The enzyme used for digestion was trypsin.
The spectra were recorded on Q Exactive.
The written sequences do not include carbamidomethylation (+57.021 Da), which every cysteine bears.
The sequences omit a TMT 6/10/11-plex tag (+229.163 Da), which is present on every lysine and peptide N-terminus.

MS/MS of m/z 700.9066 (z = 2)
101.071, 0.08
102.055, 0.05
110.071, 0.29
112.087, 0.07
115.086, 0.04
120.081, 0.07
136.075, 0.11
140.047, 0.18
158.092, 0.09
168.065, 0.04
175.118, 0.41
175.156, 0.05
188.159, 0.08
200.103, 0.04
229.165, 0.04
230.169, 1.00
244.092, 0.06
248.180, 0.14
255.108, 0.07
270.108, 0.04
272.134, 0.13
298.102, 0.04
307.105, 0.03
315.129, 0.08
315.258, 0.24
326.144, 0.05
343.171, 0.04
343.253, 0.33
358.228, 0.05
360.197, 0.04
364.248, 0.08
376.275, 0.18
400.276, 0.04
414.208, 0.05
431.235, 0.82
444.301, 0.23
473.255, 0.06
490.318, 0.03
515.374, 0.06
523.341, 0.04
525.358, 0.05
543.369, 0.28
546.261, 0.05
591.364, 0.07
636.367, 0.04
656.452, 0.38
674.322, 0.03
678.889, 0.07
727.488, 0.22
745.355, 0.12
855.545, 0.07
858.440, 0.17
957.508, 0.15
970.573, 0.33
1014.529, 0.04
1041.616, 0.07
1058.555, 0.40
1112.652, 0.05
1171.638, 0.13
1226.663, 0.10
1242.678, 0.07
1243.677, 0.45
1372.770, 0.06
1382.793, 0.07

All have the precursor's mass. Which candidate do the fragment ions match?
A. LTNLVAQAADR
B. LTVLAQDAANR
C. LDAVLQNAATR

B

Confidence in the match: 0.99
Identified fragments: 101.071: Imm-Q, 112.087: Imm-R-NH3, 158.092: y1-NH3, 175.118: y1, 200.103: internal-AQ, 230.169: whole tag, 244.092: internal-QD, 272.134: y2-NH3, 315.129: internal-AQD, 315.258: a1, 343.171: y3-NH3, 343.253: b1, 360.197: y3, 414.208: y4-NH3, 431.235: y4, 444.301: b2, 515.374: a3, 525.358: b3-H2O, 543.369: b3, 546.261: y5, 656.452: b4, 674.322: y6, 727.488: b5, 745.355: y7, 855.545: b6, 858.440: y8, 957.508: y9, 970.573: b7, 1041.616: b8, 1058.555: y10, 1112.652: b9